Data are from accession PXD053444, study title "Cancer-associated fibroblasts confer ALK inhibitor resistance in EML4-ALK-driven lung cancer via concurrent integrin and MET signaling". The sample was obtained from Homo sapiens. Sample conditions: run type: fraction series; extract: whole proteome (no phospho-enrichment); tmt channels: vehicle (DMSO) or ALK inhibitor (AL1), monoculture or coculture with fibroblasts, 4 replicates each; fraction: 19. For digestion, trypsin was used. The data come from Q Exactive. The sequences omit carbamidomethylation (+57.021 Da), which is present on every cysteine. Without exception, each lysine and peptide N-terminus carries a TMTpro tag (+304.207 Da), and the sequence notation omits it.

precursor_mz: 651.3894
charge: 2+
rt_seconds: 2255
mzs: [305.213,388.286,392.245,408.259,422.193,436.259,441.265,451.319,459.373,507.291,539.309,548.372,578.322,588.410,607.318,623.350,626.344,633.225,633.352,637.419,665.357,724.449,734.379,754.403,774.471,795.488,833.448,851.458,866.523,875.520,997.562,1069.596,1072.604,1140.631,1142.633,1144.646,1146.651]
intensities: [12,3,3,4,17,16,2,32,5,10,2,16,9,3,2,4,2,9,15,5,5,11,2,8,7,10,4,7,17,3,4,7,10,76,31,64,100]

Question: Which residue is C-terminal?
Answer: Lysine [K].

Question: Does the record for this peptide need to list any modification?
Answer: Modifications to report: none.

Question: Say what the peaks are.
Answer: y1 +K = 451.319, y3 +SV = 637.419, y4 +S = 724.449, y5 +A = 795.488, y6 +A = 866.523, b2 +MA = 507.291, b3 +A = 578.322, b4 +S = 665.357, b6 +SV = 851.458, b5-H2O = 734.379, b6-H2O = 833.448, a1 = 408.259, cleaved tag = 305.213

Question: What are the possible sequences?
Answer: MAASSVK, 99%

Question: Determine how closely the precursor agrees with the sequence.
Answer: Error -2.1 ppm vs. calculated m/z 651.3908.

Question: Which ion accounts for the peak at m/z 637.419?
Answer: mz=637.419; ion=y3; description=the last 3 residues (SVK), charge 1+

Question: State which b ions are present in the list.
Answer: b2, b3, b4 and b6.

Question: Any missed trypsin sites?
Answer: None were missed.